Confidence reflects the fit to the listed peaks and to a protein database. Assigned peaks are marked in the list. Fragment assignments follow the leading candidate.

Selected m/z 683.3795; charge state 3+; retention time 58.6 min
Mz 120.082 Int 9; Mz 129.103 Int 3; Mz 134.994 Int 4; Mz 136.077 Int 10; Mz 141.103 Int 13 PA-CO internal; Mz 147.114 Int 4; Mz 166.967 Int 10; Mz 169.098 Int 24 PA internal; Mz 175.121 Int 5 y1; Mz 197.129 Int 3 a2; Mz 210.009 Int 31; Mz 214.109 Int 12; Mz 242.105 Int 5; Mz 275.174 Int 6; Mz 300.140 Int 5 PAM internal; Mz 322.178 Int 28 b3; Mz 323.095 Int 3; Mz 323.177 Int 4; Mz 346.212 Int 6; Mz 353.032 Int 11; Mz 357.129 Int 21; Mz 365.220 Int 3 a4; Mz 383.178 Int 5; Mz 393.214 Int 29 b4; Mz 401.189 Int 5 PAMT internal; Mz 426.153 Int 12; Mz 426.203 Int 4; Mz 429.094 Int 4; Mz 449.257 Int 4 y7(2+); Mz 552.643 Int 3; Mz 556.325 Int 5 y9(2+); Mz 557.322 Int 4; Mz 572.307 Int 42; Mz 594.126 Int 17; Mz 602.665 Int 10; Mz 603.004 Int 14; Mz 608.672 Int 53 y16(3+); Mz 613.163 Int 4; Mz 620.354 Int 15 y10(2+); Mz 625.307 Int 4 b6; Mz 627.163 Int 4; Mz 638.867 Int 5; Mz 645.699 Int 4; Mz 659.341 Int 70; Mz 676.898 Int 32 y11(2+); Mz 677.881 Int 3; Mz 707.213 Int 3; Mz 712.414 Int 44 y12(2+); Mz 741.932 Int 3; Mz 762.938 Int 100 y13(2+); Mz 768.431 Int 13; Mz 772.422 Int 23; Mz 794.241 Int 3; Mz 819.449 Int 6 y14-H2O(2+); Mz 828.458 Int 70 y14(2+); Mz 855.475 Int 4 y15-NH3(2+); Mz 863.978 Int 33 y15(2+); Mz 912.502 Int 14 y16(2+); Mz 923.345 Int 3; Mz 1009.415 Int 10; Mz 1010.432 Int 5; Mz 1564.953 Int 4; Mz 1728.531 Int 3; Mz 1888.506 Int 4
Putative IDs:
1) [-17.0265]-QLPAMTALQTLHLRSTQR [firm]
Modified residues: cyclisation to pyroglutamate on the N-terminus
Intensity explained: 54%
Protein: Protein flightless-1 homolog (FLII, Q13045)
Observed mass: 2047.117 Da

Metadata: organism=Homo sapiens. The peptides come from proteins digested with trypsin. Fragment ions were generated by HCD.